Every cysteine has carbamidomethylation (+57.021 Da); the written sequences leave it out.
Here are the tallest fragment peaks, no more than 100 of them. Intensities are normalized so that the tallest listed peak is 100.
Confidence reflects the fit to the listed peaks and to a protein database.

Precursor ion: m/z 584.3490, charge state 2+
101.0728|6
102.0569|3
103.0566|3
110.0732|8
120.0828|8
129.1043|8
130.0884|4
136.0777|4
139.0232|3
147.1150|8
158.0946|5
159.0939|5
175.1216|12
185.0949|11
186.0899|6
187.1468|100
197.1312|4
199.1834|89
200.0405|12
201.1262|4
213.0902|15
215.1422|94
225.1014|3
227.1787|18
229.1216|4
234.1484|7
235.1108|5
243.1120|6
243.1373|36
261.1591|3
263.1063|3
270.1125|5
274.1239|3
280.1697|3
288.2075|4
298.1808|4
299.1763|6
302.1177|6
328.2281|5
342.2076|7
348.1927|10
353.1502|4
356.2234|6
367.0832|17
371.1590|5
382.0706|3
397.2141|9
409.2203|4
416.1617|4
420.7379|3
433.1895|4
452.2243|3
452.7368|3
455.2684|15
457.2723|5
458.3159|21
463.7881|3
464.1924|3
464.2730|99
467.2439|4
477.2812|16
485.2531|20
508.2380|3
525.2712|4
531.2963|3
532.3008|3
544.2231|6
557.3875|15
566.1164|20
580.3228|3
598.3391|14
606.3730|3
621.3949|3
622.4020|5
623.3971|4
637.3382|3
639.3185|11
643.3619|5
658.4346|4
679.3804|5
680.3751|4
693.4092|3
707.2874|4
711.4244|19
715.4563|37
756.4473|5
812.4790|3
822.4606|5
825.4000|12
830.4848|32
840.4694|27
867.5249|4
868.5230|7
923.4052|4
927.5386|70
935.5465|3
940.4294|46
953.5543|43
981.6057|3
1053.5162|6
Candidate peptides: {"TIIELIHSGGK": "99%"}
Mods: none | Formula: C52H90N14O16 | Precursor mass error: +15.0 ppm | Explained intensity: 33% | Backbone bonds with an ion: 8 of 10 | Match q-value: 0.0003 | Precursor neutral mass: 1166.683 Da | Order taken from the database: T1-I2
Interpreted peaks: 147.1150 y1+, 261.1591 y3+, 348.1927 y4+, 485.2531 y5+, 598.3391 y6+, 711.4244 y7+, 840.4694 y8+, 420.7379 y8++, 953.5543 y9+, 477.2812 y9++, 215.1422 b2+, 328.2281 b3+, 457.2723 b4+, 129.1043 y1-H2O+, 130.0884 y1-NH3+, 467.2439 y5-H2O+, 580.3228 y6-H2O+, 693.4092 y7-H2O+, 822.4606 y8-H2O+, 935.5465 y9-H2O+, 197.1312 b2-H2O+, 187.1468 a2+, 356.2234 int IIE, 102.0569 immonium E, 110.0732 immonium H
Probably co-isolated: LIDWNQYSK (2+, m/z 583.81): 227.1787 b2+, 234.1484 y2+, 342.2076 b3+, 397.2141 y3+, 525.2712 y4+, 639.3185 y5+, 825.4000 y6+, 940.4294 y7+, 1053.5162 y8+

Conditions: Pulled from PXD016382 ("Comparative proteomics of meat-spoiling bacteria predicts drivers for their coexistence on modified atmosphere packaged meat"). Sample conditions: material: bacterial cells; medium: meat simulation medium; time: exponential growth phase. Digest: trypsin. Note that the data were acquired on Q Exactive HF-X with HCD fragmentation.